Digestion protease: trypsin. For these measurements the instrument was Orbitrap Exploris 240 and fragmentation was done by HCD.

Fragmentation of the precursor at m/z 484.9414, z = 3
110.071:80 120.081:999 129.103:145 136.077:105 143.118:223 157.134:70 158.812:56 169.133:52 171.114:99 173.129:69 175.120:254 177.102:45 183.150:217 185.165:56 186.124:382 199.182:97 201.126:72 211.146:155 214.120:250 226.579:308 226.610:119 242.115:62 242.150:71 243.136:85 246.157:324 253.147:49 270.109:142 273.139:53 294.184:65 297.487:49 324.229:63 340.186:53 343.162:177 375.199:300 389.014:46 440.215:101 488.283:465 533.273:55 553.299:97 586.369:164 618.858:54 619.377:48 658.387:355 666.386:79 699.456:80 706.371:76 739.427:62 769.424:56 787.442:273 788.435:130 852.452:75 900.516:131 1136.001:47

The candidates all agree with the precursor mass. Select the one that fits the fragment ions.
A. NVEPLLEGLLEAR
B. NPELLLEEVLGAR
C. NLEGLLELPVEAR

A.

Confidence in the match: confident, 99%
Identified fragments: internal GL-CO = 143.118; internal GL = 171.114; y1 = 175.120; internal PL-CO = 183.150; a2 = 186.124; internal PL = 211.146; b2 = 214.120; internal LE = 243.136; y2 = 246.157; internal PLL = 324.229; internal EPL = 340.186; b3 = 343.162; y3 = 375.199; b4 = 440.215; y4 = 488.283; b5 = 553.299; y6 = 658.387; b6 = 666.386; y7-H2O = 769.424; y7 = 787.442; b8 = 852.452; y8 = 900.516